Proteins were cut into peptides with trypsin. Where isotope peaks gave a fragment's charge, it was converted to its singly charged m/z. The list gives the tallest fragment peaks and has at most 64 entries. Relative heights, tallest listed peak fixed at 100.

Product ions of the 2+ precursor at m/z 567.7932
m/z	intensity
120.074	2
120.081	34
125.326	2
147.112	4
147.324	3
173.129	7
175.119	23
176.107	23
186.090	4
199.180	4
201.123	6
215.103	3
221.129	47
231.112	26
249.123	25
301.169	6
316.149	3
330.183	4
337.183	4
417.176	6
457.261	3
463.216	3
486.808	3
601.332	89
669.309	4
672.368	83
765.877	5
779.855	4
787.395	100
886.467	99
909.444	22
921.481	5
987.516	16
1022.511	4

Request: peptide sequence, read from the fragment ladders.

Given a precursor m/z of 567.7932 and a charge of 2+, the neutral mass equals 1133.572 Da.

The y-ion series, read from the C-terminus, with a start of 19.018 (water plus a proton):
y1 175.119: +156.101 = R
y 601.332: +426.213 = residues not identified by this step
y 672.368: +71.036 = A
y 787.395: +115.027 = D
y 886.467: +99.072 = V
y 987.516: +101.049 = T
Whole peptide (MH+) minus the last y ion: 147.06 = F

b ladder, read from the N-terminal end, beginning with a proton (1.007):
b2 249.123: +248.116 = a gap that may be F + T (this step gives no order)
b4 463.216: +214.093 = a gap that may be D + V (this step gives no order)

These steps get as far as FTVDA(426.213 Da)R, leaving the gaps open.

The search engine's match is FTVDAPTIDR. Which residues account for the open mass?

- PTID: calculated 426.211, observed 426.213
Total: 1133.572 Da calculated, 1133.572 Da from the precursor.

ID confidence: firm, 99%
Matched peaks:
787.395 y7
886.467 y8
601.332 y5
672.368 y6
221.129 a2
120.081 imm(F)
231.112 b2-H2O
249.123 b2
175.119 y1
987.516 y9
173.129 internal-TV-CO
201.123 internal-TV
301.169 y5 2+
330.183 b3-H2O
215.103 internal-VD
316.149 internal-TVD
463.216 b4